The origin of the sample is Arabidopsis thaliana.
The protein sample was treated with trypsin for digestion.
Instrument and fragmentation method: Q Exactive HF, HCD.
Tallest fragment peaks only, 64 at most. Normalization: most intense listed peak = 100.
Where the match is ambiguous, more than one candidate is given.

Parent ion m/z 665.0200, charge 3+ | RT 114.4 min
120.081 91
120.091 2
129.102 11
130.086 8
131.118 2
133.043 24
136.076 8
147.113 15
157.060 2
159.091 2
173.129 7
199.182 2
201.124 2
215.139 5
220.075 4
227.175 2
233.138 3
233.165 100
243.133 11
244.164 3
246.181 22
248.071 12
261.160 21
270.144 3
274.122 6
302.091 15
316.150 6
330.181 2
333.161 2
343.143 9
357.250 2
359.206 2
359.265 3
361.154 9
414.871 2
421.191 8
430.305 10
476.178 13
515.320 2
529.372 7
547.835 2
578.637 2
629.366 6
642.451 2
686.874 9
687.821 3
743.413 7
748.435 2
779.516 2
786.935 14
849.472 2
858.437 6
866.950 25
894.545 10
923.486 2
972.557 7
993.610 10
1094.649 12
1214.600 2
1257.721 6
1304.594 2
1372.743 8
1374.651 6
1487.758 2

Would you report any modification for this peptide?
Yes; carbamidomethylation on C3.

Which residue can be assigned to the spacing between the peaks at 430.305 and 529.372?
For a gap of 99.067, the match is valine (V), with residue mass 99.068.

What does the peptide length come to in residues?
17 residues in total.

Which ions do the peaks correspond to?
y1	147.113
y2	246.181
y3	359.265
y4	430.305
y5	529.372
y6	642.451
y7	779.516
y8	894.545
y9	993.610
y10	1094.649
y10^2+	547.835
y11	1257.721
y11^2+	629.366
y12	1372.743
y12^2+	686.874
y13^2+	743.413
y14^2+	786.935
y15^2+	866.950
y16^2+	923.486
b2	261.160
b3	421.191
y1-H2O	129.102
y1-NH3	130.086
y15-NH3^2+	858.437
a2	233.165
internal SL-CO	173.129
internal SL	201.124
internal C[+57.0215]S-CO	220.075
internal C[+57.0215]S	248.071
internal LC[+57.0215]	274.122
internal SLD	316.150
internal LC[+57.0215]S-H2O	343.143
internal LC[+57.0215]S	361.154
internal C[+57.0215]SLD	476.178
imm F	120.081
imm C(cam)	133.043
imm Y	136.076

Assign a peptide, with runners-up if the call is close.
{"FLC[+57.0215]SLDYTVDHIVAIVK": "99%"}